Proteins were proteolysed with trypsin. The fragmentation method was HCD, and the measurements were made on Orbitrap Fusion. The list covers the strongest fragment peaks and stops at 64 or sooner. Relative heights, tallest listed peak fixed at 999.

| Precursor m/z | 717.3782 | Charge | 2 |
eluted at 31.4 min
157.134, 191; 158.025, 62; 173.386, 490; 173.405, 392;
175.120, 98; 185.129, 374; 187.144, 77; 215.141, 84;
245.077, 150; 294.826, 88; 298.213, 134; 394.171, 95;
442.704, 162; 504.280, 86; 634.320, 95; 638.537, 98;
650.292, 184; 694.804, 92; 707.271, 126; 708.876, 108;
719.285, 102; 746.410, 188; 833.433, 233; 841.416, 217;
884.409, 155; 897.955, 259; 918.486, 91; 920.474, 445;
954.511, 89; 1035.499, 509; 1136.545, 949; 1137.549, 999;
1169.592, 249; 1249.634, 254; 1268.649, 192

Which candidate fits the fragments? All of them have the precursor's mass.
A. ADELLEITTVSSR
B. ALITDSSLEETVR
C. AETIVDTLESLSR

B
b and y ions matched in the spectrum: 1 for A, 10 for B and 2 for C.

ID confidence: 0.99
What each peak is:
- a2, 157.134
- y1, 175.120
- b2, 185.129
- int IT-CO, 187.144
- int IT, 215.141
- b3, 298.213
- y4, 504.280
- prec-NH3++, 708.876
- y6, 746.410
- y7, 833.433
- y8, 920.474
- y9, 1035.499
- y10, 1136.545
- y10 13C, 1137.549
- y11, 1249.634